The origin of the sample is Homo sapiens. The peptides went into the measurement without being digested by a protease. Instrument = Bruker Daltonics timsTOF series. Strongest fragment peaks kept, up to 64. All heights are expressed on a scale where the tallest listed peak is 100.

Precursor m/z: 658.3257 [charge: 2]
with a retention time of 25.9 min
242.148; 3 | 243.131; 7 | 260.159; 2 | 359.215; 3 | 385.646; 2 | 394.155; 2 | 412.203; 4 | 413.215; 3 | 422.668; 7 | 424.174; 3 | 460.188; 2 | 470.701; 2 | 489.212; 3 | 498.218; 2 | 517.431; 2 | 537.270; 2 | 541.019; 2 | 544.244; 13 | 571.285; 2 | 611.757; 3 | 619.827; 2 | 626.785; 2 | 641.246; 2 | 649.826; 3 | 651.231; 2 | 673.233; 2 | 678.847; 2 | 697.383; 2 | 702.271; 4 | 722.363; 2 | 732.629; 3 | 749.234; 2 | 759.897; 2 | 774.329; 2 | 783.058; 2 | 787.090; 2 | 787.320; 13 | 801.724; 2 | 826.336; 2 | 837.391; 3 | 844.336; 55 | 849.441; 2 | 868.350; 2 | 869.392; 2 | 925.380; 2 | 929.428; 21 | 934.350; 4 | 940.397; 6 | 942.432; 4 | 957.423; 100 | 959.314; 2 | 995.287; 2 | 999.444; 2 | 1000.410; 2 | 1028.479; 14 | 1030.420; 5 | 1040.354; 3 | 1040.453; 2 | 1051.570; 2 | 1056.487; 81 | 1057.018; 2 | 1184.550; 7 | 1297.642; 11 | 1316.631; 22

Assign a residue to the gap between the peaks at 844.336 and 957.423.
Taking the difference yields 113.087, in agreement with leucine or isoleucine (L/I), residue mass 113.084.

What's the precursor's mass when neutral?
With 1.00728 as the proton mass, (m/z − 1.00728) × 2 = 1314.637 Da.

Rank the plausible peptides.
{"REEENEGIVQL": "very strong, 99%"}

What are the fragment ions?
957.42 b8, 1056.49 b9, 844.34 b7, 929.43 a8, 544.24 b4, 787.32 b6, 422.67 b7++, 243.13 y2-NH3, 1184.55 b10, 940.40 b8-NH3, 242.15 y2-H2O, 649.83 p-NH3++, 641.25 b5-NH3, 260.16 y2, 385.65 b6-NH3++, 394.16 b6++, 826.34 b7-H2O, 470.70 b8-NH3++

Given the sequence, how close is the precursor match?
Referenced to the computed m/z of 658.3281, the error is -3.6 ppm.

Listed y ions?
y2.